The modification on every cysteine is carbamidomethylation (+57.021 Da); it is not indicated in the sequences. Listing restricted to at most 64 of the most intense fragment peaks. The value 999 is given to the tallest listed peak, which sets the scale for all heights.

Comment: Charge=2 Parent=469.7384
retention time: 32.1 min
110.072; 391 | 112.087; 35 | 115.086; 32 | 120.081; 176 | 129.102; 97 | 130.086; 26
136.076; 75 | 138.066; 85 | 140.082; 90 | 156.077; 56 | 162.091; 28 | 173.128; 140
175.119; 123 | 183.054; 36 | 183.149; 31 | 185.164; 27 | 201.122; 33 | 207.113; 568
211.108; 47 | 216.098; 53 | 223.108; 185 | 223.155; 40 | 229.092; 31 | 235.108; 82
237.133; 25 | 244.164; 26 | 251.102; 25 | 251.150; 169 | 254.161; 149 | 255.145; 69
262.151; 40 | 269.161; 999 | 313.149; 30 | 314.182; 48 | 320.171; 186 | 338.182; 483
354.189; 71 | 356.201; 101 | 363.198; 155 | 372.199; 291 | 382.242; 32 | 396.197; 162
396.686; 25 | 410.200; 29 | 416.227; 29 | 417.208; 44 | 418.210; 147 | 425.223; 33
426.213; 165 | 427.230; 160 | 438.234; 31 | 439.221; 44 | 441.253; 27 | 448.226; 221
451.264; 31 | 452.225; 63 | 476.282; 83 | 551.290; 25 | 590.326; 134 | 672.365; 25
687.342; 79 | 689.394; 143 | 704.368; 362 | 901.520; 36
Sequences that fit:
1. SFNNLTSR [0.99]
PTMs: none | Theoretical neutral mass: 937.4617 Da | Mass error: +0.5 ppm | Intensity explained: 25% | Backbone bonds with an ion: 6 of 7 | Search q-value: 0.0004 | Species: Phaffia rhodozyma | Precursor neutral mass: 937.462 Da | Stretches of unproven order: S1-F2
Interpreted peaks:
175.119: y1
262.151: y2
363.198: y3
476.282: y4
590.326: y5
704.368: y6
235.108: b2
687.342: y6-17
207.113: a2
112.087: Imm-R-17
120.081: Imm-F

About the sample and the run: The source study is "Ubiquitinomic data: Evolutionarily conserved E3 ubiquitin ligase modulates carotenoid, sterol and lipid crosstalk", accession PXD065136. The origin of the sample is Phaffia rhodozyma. Recorded for this sample: strain: CBS 6938; genotype: wild type; material: cells; time: 12 h culture; extract: K-ε-GG ubiquitin remnant peptide enrichment. enzyme=trypsin. The fragmentation method was HCD, and the measurements were made on Q Exactive HF-X.